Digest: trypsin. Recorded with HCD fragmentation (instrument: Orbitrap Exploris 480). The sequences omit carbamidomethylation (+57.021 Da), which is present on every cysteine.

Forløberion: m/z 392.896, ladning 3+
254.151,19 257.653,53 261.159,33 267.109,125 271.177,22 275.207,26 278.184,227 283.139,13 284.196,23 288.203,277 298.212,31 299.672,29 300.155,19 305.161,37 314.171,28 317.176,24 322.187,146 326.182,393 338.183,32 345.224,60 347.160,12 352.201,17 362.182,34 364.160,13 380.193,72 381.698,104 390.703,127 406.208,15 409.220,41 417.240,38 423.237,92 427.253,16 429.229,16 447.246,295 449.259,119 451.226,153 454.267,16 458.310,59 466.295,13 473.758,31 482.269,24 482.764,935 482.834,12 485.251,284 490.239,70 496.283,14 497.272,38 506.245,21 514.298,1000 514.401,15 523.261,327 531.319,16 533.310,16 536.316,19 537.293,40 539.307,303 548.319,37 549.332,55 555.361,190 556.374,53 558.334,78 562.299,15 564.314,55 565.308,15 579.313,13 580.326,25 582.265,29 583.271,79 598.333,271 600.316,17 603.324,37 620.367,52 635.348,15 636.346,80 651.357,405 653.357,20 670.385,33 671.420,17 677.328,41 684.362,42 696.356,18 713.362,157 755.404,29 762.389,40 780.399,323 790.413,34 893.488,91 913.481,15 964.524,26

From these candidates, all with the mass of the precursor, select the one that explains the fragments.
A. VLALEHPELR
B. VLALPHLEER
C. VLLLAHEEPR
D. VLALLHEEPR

A - VLALEHPELR. Looking at matched b and y ions, we get 13 for A, 8 for B, 3 for C and 8 for D.

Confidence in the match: 99%
Ions assigned:
mz,ion
288.203,y2
514.298,y4
257.653,y4(2+)
651.357,y5
326.182,y5(2+)
780.399,y6
390.703,y6(2+)
893.488,y7
447.246,y7(2+)
964.524,y8
482.764,y8(2+)
539.307,y9(2+)
284.196,b3
271.177,y2-NH3
496.283,y4-H2O
497.272,y4-NH3
317.176,y5-H2O(2+)
762.389,y6-H2O
381.698,y6-H2O(2+)
473.758,y8-H2O(2+)
267.109,int. EH
298.212,int. LAL
314.171,int. ALE
362.182,int. LEH-H2O
364.160,int. EHP
380.193,int. LEH
427.253,int. LALE